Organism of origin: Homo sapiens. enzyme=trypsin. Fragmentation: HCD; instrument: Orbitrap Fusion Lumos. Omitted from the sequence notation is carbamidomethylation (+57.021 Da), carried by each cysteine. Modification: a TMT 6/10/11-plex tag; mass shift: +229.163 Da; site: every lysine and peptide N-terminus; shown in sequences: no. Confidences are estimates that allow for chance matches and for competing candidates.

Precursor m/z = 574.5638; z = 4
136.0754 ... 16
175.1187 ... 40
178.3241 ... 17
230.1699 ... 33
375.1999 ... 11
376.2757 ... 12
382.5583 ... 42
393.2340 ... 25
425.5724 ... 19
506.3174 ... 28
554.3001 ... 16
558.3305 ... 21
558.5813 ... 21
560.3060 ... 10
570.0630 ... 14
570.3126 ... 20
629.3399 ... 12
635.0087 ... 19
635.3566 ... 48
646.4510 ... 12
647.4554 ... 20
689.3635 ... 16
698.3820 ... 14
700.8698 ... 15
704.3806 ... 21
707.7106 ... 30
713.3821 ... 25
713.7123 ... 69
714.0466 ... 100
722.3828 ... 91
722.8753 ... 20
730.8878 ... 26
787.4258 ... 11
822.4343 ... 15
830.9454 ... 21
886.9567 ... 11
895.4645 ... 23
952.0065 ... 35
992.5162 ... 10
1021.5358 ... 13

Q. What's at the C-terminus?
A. R, that is, arginine.

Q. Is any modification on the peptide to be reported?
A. No reportable modification.

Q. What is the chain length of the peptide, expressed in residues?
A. Number of residues: 15.

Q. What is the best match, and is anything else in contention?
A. {"YLESLGEEQRKEAER": 0.99}

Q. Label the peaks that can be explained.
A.
722.3828	b4
635.3566	b3
382.5583	y7(3+)
175.1187	y1
952.0065	y14(2+)
230.1699	whole tag
707.7106	b14(3+)
506.3174	b2
730.8878	y10(2+)
393.2340	b1
895.4645	y13(2+)
830.9454	y12(2+)
704.3806	b4-H2O
570.3126	precursor-NH3(4+)
635.0087	y14(3+)
425.5724	y8(3+)
136.0754	imm. Y
554.3001	y12(3+)
822.4343	y12-NH3(2+)
570.0630	precursor-H2O(4+)
1021.5358	b7
629.3399	y8-NH3(2+)
375.1999	y3
886.9567	y13-NH3(2+)
787.4258	y11(2+)

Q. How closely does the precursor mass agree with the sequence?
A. By calculation the m/z is 574.5641, which means an error of -0.5 ppm.

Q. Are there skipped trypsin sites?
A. It contains 2, located after R10 and K11.

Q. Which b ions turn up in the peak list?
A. b1, b2, b3, b4, b7 and b14.